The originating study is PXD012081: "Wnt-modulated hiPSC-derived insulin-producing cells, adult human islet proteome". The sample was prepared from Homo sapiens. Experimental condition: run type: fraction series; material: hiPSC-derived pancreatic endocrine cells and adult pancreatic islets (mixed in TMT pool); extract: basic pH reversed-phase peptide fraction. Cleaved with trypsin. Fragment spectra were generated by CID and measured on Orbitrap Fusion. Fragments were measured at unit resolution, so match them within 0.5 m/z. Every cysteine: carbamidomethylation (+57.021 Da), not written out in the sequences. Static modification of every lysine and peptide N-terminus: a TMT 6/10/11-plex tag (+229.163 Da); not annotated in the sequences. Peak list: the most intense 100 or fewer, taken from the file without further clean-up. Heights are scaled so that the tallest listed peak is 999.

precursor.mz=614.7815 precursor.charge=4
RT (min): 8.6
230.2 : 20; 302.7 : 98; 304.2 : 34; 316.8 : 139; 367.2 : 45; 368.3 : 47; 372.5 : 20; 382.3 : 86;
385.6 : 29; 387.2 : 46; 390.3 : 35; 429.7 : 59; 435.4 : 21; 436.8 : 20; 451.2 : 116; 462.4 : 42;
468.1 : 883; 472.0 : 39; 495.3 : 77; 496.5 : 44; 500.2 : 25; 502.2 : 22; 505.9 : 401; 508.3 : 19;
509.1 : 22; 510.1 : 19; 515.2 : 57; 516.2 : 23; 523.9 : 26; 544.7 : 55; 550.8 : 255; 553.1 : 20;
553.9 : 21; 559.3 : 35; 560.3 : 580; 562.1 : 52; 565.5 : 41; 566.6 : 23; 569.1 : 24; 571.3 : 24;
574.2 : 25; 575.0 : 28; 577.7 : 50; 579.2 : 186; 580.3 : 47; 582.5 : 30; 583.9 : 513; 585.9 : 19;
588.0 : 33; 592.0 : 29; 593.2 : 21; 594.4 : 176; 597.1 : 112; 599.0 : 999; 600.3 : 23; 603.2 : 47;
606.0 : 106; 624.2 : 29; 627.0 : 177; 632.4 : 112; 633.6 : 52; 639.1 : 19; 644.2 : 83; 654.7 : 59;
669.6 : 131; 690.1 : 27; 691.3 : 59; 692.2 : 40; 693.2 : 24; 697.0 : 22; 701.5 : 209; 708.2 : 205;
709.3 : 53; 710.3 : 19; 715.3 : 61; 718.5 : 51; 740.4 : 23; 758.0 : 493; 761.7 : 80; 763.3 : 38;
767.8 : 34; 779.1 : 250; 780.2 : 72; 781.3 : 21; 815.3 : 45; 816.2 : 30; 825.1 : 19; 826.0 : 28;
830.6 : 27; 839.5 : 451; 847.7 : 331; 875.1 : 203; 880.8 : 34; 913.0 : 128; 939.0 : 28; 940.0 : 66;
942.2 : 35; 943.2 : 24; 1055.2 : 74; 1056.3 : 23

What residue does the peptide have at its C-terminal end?
R, arginine.

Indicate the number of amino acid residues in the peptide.
Its length is 17 residues.

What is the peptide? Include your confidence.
{"HQHMHDRDDLYAEQM(ox)ER": "99%"}

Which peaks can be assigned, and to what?
316.8 b_3^2, 367.2 b_1, 382.3 b_4^2, 451.2 y_3, 468.1 b_9^3, 495.3 b_2, 505.9 b_10^3, 560.3 b_11^3, 579.2 y_4, 580.3 y_4 13C, 583.9 b_12^3, 627.0 b_13^3, 632.4 b_3, 633.6 b_3 13C, 644.2 b_8^2, 669.6 b_14^3, 701.5 b_9^2, 708.2 y_5, 709.3 y_5 13C, 758.0 b_10^2, 763.3 b_4, 779.1 y_12^2 or y_6, 839.5 b_11^2, 847.7 y_13^2, 875.1 b_12^2, 913.0 y_14^2